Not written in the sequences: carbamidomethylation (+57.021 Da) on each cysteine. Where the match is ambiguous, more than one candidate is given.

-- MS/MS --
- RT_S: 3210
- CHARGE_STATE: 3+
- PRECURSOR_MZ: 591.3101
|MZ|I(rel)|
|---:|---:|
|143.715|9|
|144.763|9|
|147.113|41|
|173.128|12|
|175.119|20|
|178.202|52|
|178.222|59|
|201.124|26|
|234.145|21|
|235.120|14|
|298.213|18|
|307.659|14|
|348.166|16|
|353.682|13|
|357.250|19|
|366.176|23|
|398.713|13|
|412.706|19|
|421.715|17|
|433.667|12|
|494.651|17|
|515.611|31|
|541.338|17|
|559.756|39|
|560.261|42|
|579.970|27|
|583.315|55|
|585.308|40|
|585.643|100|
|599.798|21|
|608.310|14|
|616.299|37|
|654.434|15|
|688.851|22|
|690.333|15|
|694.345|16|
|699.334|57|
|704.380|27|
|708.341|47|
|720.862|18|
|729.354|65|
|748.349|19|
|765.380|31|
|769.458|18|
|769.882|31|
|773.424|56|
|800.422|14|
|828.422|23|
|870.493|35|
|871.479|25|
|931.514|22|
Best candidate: FRCTVTHTDLPSPLK
Confidence: 99%
Not ruled out: none
Modifications: only the fixed ones | Molecular formula: C78H126N22O23S | Monoisotopic mass: 1770.9087 Da | Mass error: -0.1 ppm | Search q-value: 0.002 | Precursor neutral mass: 1770.908 Da
Identified fragments:
mz,ion
147.113,y1
357.250,y3
541.338,y5
559.756,b9²⁺
560.261,b9²⁺+i
585.308,parent-H2O³⁺
616.299,b10²⁺
699.334,b12-H2O²⁺
708.341,b12²⁺
748.349,b6-NH3
870.493,y8

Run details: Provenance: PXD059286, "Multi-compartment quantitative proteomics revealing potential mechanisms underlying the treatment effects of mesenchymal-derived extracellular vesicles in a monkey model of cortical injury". The sample was taken from Macaca mulatta. Experimental condition: material: depleted plasma; health: cortical injury of primary motor cortex; time: 14 days after injury (before second infusion). enzyme=trypsin. Data were collected with HCD fragmentation on Orbitrap Fusion Lumos.